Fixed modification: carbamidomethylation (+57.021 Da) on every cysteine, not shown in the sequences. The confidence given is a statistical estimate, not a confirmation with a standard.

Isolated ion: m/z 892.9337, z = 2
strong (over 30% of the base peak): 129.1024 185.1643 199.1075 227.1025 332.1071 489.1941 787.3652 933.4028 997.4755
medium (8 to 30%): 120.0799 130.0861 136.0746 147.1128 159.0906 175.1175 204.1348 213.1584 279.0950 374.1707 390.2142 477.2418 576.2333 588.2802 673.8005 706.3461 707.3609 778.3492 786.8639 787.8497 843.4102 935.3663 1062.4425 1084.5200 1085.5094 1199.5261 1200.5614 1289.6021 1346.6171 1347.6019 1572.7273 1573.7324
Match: VIPEFDSPGHTQSWGK, probability 99%
Modifications: none
Chemical formula: C81H117N21O25
Monoisotopic mass: 1783.8529 Da
Precursor error: -0.1 ppm
Bonds covered: 11 of 15
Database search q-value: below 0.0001
Order not fixed by the main ion series: V1-I2, P3-E4, P8-G9, T11-Q12
Fragment matches: 120.0799 immonium F, 129.1024 y1-H2O, 130.0861 y1-NH3, 147.1128 y1, 159.0906 immonium W, 185.1643 a2, 199.1075 internal PE-CO, 204.1348 y2, 213.1584 b2, 227.1025 internal PE, 374.1707 internal PEF, 390.2142 y3, 477.2418 y4, 489.1941 internal PEFD, 576.2333 internal PEFDS, 588.2802 y5-NH3, 673.8005 y12++, 706.3461 y6, 778.3492 y14-NH3++, 786.8639 y14++, 787.3652 y14++ isotope, 843.4102 y7, 997.4755 y9, 1084.5200 y10, 1199.5261 y11, 1346.6171 y12, 1572.7273 y14, 1573.7324 y14 isotope

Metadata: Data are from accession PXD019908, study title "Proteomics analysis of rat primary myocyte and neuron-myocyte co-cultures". The sample was sourced from Rattus norvegicus. Protease for the digest: trypsin. Spectra from Q Exactive.